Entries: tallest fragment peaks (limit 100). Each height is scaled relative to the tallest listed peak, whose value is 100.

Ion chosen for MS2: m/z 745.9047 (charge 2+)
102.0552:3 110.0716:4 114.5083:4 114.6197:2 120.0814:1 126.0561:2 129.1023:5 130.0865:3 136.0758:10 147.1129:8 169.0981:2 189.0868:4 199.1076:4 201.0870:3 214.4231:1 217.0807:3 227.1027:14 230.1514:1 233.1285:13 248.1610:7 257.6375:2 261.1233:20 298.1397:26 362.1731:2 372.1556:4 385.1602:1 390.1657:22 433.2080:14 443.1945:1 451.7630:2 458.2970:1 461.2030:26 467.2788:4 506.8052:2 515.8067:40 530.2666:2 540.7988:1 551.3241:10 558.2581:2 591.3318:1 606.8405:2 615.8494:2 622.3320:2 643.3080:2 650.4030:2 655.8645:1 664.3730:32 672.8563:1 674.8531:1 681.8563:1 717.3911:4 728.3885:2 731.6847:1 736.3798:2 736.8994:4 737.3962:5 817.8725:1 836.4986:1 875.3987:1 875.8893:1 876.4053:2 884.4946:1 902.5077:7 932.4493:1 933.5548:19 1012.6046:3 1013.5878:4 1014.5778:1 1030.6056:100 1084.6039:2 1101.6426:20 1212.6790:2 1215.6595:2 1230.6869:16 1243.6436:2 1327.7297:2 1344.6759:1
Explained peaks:
147.1129	y1
248.1610	y2
650.4030	y5
836.4986	y7
933.5548	y8
467.2788	y8^2
1030.6056	y9
515.8067	y9^2
1101.6426	y10
551.3241	y10^2
1230.6869	y11
615.8494	y11^2
1327.7297	y12
664.3730	y12^2
261.1233	b2
390.1657	b3
461.2030	b4
558.2581	b5
1243.6436	b11
622.3320	b11^2
672.8563	b12^2
129.1023	y1-H2O
130.0865	y1-NH3
230.1514	y2-H2O
1012.6046	y9-H2O
1013.5878	y9-NH3
506.8052	y9-H2O^2
1212.6790	y11-H2O
606.8405	y11-H2O^2
655.8645	y12-NH3^2
372.1556	b3-H2O
443.1945	b4-H2O
233.1285	a2
362.1731	a3
433.2080	a4
1215.6595	a11
736.8994	p-H2O^2
737.3962	p-NH3^2
169.0981	int(AP)
199.1076	int(PE-CO)
201.0870	int(EA)
227.1027	int(PE)
298.1397	int(PEA)
102.0552	Imm-E
120.0814	Imm-F
136.0758	Imm-Y
Plausible peptides:
#1 YPEAPPSVRFVTK	0.99
PTMs: none; Theoretical neutral mass: 1489.7929 Da; Matched intensity: 88%; Bonds covered: 9 of 12; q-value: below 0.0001; Protein match: Ubiquitin-conjugating enzyme E2 variant 2 (Ube2v2, Q9D2M8); Protein's organism: Mus musculus; Observed mass: 1489.795 Da

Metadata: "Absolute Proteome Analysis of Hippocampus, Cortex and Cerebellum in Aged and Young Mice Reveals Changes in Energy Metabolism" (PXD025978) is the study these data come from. The sample was taken from Mus musculus. Proteins were cut into peptides with trypsin. Mass spectrometer: Q Exactive HF. Fragmentation method: HCD.